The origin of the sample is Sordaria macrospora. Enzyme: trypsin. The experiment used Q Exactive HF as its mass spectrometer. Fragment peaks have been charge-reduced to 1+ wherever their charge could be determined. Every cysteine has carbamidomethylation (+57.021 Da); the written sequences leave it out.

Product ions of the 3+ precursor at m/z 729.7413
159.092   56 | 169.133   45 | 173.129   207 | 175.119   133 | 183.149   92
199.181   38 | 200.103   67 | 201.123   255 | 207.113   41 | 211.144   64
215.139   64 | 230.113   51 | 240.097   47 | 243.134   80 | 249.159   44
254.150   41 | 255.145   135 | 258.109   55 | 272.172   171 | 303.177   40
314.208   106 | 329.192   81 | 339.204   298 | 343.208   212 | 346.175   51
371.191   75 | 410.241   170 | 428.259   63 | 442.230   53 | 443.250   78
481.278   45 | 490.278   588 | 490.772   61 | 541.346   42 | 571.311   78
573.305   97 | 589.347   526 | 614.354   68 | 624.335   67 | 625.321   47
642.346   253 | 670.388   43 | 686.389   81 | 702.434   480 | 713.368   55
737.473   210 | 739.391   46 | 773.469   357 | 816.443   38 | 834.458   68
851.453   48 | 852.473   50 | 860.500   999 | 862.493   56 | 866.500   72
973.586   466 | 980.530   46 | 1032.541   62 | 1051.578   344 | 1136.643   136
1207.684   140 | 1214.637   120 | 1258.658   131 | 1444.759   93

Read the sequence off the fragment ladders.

The 3+ precursor at m/z 729.7413 corresponds to a neutral mass of 2186.202 Da.

y ladder, starting at 19.018 for water plus a proton, read from the C-terminus:
y1 175.119: +156.101 = R
y2 272.172: +97.053 = P
y3 343.208: +71.036 = A
y4 490.278: +147.070 = F
y5 589.347: +99.069 = V
y6 702.434: +113.087 = L/I
y7 773.469: +71.035 = A
y8 860.500: +87.031 = S
y9 973.586: +113.086 = L/I
y10 1136.643: +163.057 = Y
y11 1207.684: +71.041 = A
MH+ minus the last y ion: 979.53 = a gap, not read here

Reading the b ions from the N-terminus, with a proton (1.007) as the start:
b2 201.123: +200.116 = possibly L/I + S, or T + V (order not shown)
b3 314.208: +113.085 = L/I
b4 443.250: +129.042 = E
b5 571.311: +128.061 = Q
b6 642.346: +71.035 = A
b7 739.391: +97.045 = P
b(n) 1051.578: +312.187 = tentatively R + R
b(n) 1214.637: +163.059 = Y

Joining the ladders at b 739.391 and y 1207.684: 241.14 = possibly L/I + Q (order not shown)

Result: (200.116 Da)LEQAP(241.14 Da)AYLSALVFAPR, incomplete where a mass is shown. L is written for L/I.

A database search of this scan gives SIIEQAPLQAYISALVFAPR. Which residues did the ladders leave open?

200.116 Da is SI, whose residues add up to 200.116.
241.14 Da is LQ, whose residues add up to 241.143.
Total: 2186.210 Da calculated, 2186.202 Da from the precursor.

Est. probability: 0.99
Marked peaks: a2 (173.129), y1 (175.119), internal PL-CO (183.149), internal QA (200.103), b2 (201.123), internal PL (211.144), internal IE-CO (215.139), internal EQ-CO (230.113), internal EQ-H2O (240.097), internal IE (243.134), y2-NH3 (255.145), internal EQ (258.109), y2 (272.172), b3 (314.208), internal PLQ (339.204), y3 (343.208), internal IEQ (371.191), internal QAPL (410.241), internal IEQA (442.230), b4 (443.250), y4 (490.278), b5 (571.311), internal PLQAY (573.305), y5 (589.347), a6 (614.354), b6-H2O (624.335), b6-NH3 (625.321), b6 (642.346), internal PLQAYI (686.389), y6 (702.434), b7 (739.391), y7 (773.469), y8 (860.500), y9 (973.586), b10 (1051.578), y10 (1136.643), y11 (1207.684), b11 (1214.637)